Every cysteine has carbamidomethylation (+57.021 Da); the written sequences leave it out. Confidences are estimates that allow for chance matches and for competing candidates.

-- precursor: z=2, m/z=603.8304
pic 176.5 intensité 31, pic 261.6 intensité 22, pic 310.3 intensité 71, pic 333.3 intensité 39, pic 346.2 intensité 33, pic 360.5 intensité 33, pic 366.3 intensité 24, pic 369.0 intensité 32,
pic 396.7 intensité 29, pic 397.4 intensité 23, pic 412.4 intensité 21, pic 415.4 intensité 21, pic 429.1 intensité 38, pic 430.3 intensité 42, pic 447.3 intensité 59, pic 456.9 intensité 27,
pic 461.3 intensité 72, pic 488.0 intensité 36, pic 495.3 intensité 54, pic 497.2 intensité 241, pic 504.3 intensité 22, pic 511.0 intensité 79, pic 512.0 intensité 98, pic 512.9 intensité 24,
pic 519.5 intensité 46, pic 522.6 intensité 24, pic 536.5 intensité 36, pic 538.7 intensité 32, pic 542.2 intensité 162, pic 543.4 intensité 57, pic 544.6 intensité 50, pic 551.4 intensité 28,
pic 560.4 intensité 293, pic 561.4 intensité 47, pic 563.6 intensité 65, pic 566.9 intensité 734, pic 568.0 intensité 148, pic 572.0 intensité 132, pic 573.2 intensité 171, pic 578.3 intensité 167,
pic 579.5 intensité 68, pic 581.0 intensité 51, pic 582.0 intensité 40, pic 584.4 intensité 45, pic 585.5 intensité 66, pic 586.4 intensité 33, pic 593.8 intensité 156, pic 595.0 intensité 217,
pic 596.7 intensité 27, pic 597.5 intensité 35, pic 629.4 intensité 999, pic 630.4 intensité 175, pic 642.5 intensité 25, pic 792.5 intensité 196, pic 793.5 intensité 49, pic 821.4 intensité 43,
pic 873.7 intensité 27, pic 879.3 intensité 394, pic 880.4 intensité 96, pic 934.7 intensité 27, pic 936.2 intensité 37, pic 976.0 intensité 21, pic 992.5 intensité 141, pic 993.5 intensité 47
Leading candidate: LTISYPAQTGR
Certainty: 0.99
Modified residues: none; Formula: C53H87N15O17; Explained intensity: 52%; Backbone bonds with an ion: 6 of 10; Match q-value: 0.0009; From protein: Thioredoxin domain-containing protein (M408DRAFT_326058, A0A0C2XWN1); Location: 148-158; Precursor neutral mass: 1205.646 Da; Residues whose order the peaks leave open: L1-T2, P6-A7, T9-R11
Ion assignments: 310.3 = b3-H2O, 333.3 = y3, 396.7 = y7^2, 415.4 = b4, 461.3 = y4, 497.2 = y9^2, 560.4 = b5-H2O, 561.4 = b5-H2O 13C, 578.3 = b5, 595.0 = prec-H2O^2, 629.4 = y6, 630.4 = y6 13C, 792.5 = y7, 793.5 = y7 13C, 879.3 = y8, 880.4 = y8 13C, 992.5 = y9, 993.5 = y9 13C

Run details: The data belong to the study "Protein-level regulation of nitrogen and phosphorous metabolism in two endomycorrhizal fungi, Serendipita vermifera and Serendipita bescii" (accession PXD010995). The biological material was derived from Serendipita vermifera MAFF 305830. Conditions of this sample: method: 2D LC-MS/MS, LTQ Orbitrap. The sample was digested using trypsin. MS2 resolution: low (0.5 m/z tolerance).